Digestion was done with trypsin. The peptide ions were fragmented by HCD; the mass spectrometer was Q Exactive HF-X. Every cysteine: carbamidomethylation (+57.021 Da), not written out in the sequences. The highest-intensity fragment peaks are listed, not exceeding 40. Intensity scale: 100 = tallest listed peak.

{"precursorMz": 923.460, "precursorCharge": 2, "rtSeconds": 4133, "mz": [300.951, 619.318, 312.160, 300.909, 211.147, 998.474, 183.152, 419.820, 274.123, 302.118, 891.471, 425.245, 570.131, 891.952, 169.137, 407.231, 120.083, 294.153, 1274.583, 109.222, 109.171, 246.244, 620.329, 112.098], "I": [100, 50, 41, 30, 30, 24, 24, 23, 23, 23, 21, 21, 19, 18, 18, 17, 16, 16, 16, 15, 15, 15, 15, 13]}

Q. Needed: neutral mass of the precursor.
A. Subtract 1.00728 from the m/z and multiply the result by 2: 1844.905 Da.

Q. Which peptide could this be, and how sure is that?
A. LPVDFFETFMPDLM(+15.99)K
Certainty: 0.99

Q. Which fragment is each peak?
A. 619.318 is y5, 312.160 is internal PVD, 211.147 is b2, 998.474 is y8, 183.152 is a2, 425.245 is b4, 407.231 is y3, 120.083 is immonium F, 294.153 is y2, 1274.583 is y10